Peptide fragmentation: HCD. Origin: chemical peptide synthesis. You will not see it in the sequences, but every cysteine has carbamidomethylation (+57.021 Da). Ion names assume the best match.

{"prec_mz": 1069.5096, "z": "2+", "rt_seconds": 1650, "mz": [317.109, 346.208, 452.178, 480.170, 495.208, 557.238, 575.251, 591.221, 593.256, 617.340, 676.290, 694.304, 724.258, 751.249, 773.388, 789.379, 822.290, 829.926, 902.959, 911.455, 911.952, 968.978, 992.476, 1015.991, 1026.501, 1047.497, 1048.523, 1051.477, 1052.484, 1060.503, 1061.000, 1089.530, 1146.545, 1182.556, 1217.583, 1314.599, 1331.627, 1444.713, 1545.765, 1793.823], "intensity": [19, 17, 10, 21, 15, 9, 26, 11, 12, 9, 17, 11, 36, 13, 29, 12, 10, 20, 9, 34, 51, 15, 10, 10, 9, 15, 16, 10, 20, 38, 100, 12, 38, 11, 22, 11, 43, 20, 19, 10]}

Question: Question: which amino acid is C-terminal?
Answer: Residue: lysine (K).

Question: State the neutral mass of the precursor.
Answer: A neutral mass of 2137.005 Da follows from (m/z − 1.00728) × 2.

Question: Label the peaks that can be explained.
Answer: 346.208 y3 +QAK; 617.340 y5 +RD; 1089.530 y9; 1146.545 y10 +G; 1217.583 y11 +A; 1331.627 y12 +N; 1444.713 y13 +L; 1545.765 y14 +T; 773.388 y14²⁺; 829.926 y15²⁺ +L; 911.455 y16²⁺ +Y; 968.978 y17²⁺ +D; 317.109 b3 +SND; 480.170 b4 +Y; 593.256 b5 +L; 694.304 b6 +T; 992.476 b9 +LNA; 1314.599 y12-NH3; 902.959 y16-NH3²⁺; 575.251 b5-H2O; 676.290 b6-H2O; 789.379 b7-H2O; 452.178 a4; 1060.503 prec-H2O²⁺; 1061.000 prec-NH3²⁺; 911.952 y16²⁺ 13C

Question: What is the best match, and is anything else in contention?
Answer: SNDYLTLNAGSQQERDQAK
How sure: 0.99

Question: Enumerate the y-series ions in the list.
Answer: y3, y5, y9, y10, y11, y12, y13, y14, y15, y16 and y17.

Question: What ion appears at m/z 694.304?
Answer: mz=694.304; ion=b6; description=the first 6 residues (SNDYLT), charge 1+